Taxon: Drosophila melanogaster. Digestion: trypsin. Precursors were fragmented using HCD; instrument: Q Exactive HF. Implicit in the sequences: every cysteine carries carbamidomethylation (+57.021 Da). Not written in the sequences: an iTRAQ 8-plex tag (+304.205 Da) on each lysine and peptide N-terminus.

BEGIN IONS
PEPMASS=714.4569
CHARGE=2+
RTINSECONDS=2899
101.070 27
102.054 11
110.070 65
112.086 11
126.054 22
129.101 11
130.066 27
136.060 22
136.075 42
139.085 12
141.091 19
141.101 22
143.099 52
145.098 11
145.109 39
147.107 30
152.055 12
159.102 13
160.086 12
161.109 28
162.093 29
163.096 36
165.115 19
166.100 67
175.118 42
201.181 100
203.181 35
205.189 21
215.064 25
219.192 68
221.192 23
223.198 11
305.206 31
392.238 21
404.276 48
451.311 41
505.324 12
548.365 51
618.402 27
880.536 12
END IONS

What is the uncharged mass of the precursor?
1426.899 Da [(m/z − 1.00728) × 2].

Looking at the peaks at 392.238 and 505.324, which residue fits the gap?
The residue mass of leucine or isoleucine (L/I) is 113.084, which matches the gap of 113.086.

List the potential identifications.
1) SLLYVPK (0.95)

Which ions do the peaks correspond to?
136.08 -> Y immonium, 392.24 -> b1, 451.31 -> y1, 505.32 -> b2, 548.37 -> y2, 618.40 -> b3, 880.54 -> b5

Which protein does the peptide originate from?
Heat shock protein 83 (Gp93, Q9VAY2), residues 385 to 391.